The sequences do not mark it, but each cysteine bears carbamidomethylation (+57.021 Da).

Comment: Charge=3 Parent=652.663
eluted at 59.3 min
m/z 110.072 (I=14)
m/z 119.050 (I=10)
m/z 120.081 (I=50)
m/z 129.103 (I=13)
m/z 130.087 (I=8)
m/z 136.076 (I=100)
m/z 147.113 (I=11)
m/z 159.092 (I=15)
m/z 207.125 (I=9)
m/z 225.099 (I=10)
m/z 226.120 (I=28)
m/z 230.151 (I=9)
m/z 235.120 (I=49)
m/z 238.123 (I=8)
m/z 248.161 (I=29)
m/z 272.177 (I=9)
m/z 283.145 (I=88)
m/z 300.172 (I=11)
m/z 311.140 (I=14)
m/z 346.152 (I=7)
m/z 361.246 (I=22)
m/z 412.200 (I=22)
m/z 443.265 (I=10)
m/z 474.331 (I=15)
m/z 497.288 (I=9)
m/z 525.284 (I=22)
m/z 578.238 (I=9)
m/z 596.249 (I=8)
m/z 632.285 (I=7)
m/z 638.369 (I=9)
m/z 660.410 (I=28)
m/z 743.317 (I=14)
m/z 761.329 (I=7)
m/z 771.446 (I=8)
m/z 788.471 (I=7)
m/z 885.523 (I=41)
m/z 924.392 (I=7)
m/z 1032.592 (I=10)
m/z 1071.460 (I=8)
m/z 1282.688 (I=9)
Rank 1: YFEPHSYFPQWIITK, probability 99%
Formula: C98H130N20O23; Explained intensity: 93%; Measured neutral mass: 1954.967 Da
Fragment ions: 110.072 -> immonium H; 120.081 -> immonium F; 129.103 -> y1-H2O+; 130.087 -> y1-NH3+; 136.076 -> immonium Y; 147.113 -> y1+; 159.092 -> immonium W; 207.125 -> int(PH-CO); 225.099 -> int(HS); 226.120 -> int(PQ); 230.151 -> y2-H2O+; 235.120 -> int(PH); 248.161 -> y2+; 272.177 -> int(WI-CO); 283.145 -> a2+; 300.172 -> int(WI); 311.140 -> b2+; 361.246 -> y3+; 412.200 -> int(PQW); 443.265 -> y7++; 474.331 -> y4+; 525.284 -> int(PQWI); 632.285 -> int(PHSYF); 638.369 -> int(PQWII); 660.410 -> y5+; 743.317 -> b6-H2O+; 761.329 -> b6+; 771.446 -> y6-NH3+; 788.471 -> y6+; 885.523 -> y7+; 924.392 -> b7+; 1032.592 -> y8+; 1071.460 -> b8+; 1282.688 -> y10+

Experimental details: Species sampled: Homo sapiens. Cleavage enzyme: trypsin. Fragmentation = HCD.